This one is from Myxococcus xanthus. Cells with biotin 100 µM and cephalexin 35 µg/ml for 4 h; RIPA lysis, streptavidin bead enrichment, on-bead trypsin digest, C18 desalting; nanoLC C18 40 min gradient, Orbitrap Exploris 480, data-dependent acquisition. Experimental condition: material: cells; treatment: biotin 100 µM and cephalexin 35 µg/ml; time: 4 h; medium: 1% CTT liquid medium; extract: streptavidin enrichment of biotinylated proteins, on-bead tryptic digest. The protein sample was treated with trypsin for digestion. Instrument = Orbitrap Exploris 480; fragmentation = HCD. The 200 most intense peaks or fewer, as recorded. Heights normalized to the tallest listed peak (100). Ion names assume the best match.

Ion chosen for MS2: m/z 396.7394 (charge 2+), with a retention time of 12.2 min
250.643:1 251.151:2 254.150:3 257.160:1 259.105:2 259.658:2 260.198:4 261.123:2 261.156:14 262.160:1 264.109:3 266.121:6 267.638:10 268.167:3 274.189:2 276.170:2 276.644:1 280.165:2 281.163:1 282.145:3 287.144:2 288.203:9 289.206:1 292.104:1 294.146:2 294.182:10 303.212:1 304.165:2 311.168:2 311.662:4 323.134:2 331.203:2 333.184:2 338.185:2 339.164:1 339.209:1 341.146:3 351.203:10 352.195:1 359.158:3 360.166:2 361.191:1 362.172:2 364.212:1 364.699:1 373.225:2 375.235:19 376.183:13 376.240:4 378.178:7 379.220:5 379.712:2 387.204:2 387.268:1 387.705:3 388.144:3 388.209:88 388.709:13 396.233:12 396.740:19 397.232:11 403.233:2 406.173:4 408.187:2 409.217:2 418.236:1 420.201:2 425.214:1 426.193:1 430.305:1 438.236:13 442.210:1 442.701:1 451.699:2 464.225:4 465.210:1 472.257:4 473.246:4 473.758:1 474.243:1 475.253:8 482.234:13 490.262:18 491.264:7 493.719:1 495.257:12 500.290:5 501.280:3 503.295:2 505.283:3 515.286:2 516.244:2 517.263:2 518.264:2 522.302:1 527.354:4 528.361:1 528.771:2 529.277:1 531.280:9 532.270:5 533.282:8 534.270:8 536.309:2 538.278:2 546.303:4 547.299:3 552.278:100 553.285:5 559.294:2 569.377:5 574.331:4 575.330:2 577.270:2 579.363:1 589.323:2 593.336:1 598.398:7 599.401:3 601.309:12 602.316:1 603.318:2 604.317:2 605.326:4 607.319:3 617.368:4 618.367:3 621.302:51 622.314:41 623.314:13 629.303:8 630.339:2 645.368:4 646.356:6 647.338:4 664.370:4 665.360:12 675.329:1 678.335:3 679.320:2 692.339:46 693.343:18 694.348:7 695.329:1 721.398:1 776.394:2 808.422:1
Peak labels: 260.198 is y2, 430.305 is y4, 527.354 is y5, 598.398 is y6, 266.121 is b3, 420.201 is b5, 533.282 is b6, 646.356 is b7, 505.283 is a6, 618.367 is a7, 396.740 is p^2, 528.361 is y5 isotope, 599.401 is y6 isotope
Peptide candidates:
- GHAPGILK [good, 90%]
Formula: C36H61N11O9
Error: -1.4 ppm
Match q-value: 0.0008
Measured neutral mass: 791.464 Da
Residues the ladder does not order: G1-H2